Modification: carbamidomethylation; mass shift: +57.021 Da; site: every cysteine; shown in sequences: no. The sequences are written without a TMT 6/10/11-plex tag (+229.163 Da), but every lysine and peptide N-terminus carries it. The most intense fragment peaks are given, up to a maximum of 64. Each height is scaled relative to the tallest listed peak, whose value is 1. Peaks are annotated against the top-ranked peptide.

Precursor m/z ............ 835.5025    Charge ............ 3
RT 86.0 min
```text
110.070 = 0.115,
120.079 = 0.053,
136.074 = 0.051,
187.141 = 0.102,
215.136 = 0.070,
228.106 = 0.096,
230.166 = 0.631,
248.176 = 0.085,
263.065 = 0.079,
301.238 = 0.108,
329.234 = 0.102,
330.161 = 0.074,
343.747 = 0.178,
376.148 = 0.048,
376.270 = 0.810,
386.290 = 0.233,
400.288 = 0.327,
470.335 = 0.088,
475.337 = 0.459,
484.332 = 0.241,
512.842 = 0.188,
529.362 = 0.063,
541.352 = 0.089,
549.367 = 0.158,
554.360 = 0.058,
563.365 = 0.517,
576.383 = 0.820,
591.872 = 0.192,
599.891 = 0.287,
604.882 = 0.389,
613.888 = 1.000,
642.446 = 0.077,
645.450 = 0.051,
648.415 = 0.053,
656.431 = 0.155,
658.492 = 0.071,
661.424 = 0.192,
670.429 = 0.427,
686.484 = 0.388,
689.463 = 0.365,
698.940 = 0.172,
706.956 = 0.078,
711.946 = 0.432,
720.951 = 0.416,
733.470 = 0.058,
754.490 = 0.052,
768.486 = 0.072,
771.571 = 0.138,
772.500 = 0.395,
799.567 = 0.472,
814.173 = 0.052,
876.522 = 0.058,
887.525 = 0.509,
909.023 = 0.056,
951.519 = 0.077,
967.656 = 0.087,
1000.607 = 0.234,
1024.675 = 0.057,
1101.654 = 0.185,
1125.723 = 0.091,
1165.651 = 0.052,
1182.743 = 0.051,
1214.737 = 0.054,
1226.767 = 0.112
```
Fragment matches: [(187.141, "internal-TL-CO"), (215.136, "internal-TL"), (230.166, "cleaved tag"), (263.065, "internal-DM[Oxidation]"), (301.238, "a1"), (329.234, "b1"), (330.161, "internal-TLD"), (343.747, "b2++"), (376.148, "internal-LDM[Oxidation]"), (376.270, "y1"), (400.288, "b3++"), (475.337, "y2"), (484.332, "b5++"), (512.842, "b6++"), (554.360, "b7-H2O++"), (563.365, "b7++"), (576.383, "y3"), (604.882, "b8-H2O++"), (613.888, "b8++"), (658.492, "a2"), (661.424, "b9-H2O++"), (670.429, "b9++"), (686.484, "b2"), (689.463, "y4"), (711.946, "b10-H2O++"), (720.951, "b10++"), (768.486, "b11-H2O++"), (771.571, "a3"), (772.500, "y5-CH4SO"), (799.567, "b3"), (814.173, "p-CH4SO+++"), (887.525, "y6-CH4SO"), (951.519, "y6"), (967.656, "b5"), (1000.607, "y7-CH4SO"), (1024.675, "b6"), (1101.654, "y8-CH4SO"), (1125.723, "b7"), (1165.651, "y8"), (1214.737, "y9-CH4SO"), (1226.767, "b8")]
Ranking:
* VKIPAGTTLTLDM[Oxidation]LTVK: 0.99
Mods: oxidation on M13
Elemental formula: C105[13C]12H205N22[15N]3O31S
Precursor error: -16.4 ppm
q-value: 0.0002
From protein: N-acetylneuraminate-9-phosphate synthase (Nans, Q99J77)
Species: Mus musculus
Observed mass: 2503.486 Da

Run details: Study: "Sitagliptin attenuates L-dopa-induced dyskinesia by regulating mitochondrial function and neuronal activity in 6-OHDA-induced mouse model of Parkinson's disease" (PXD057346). The sample originates from Mus musculus. Sample details: run type: fraction series; material: striatum; mixed conditions: vehicle + L-dopa and sitagliptin + L-dopa; fraction: fraction 05. Digested with trypsin. Fragmentation: HCD; instrument: Orbitrap Exploris 240.